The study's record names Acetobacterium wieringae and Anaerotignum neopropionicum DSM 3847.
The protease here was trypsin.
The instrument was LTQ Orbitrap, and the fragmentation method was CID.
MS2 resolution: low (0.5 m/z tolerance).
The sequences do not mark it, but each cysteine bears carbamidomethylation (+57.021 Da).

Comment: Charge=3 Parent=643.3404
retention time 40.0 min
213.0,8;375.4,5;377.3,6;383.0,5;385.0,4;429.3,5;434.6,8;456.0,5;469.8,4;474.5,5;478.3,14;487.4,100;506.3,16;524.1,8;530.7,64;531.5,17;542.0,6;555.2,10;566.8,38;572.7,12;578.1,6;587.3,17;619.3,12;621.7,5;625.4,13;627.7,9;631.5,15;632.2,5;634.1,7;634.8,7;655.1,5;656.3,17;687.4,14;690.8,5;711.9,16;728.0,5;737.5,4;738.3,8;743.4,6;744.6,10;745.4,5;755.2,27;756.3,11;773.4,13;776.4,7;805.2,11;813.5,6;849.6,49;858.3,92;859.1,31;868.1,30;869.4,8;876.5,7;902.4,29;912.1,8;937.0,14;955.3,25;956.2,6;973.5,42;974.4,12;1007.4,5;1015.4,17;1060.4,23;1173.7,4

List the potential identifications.
VLPNMTVLSPADAIETEK
Est. probability: 99%

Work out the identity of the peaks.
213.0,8 [b2+];375.4,5 [n/a];377.3,6 [n/a];383.0,5 [n/a];385.0,4 [n/a];429.3,5 [n/a];434.6,8 [n/a];456.0,5 [n/a];469.8,4 [n/a];474.5,5 [n/a];478.3,14 [b9++ or y9-H2O++];487.4,100 [y9++];506.3,16 [y4+];524.1,8 [n/a];530.7,64 [y10++];531.5,17 [n/a];542.0,6 [n/a];555.2,10 [b5+];566.8,38 [n/a];572.7,12 [n/a];578.1,6 [n/a];587.3,17 [y11++];619.3,12 [y5+];621.7,5 [n/a];625.4,13 [n/a];627.7,9 [y12-H2O++];631.5,15 [n/a];632.2,5 [n/a];634.1,7 [n/a];634.8,7 [n/a];655.1,5 [n/a];656.3,17 [b6+];687.4,14 [y13++];690.8,5 [n/a];711.9,16 [b14++];728.0,5 [n/a];737.5,4 [n/a];738.3,8 [b7-NH3+];743.4,6 [n/a];744.6,10 [n/a];745.4,5 [n/a];755.2,27 [b7+];756.3,11 [b7+ iso1];773.4,13 [n/a];776.4,7 [b15++];805.2,11 [y7+];813.5,6 [n/a];849.6,49 [y16-H2O++];858.3,92 [y16++];859.1,31 [n/a];868.1,30 [n/a];869.4,8 [n/a];876.5,7 [y8+];902.4,29 [n/a];912.1,8 [n/a];937.0,14 [n/a];955.3,25 [n/a];956.2,6 [n/a];973.5,42 [y9+];974.4,12 [y9+ iso1];1007.4,5 [n/a];1015.4,17 [n/a];1060.4,23 [y10+];1173.7,4 [y11+]

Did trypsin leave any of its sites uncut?
There are none.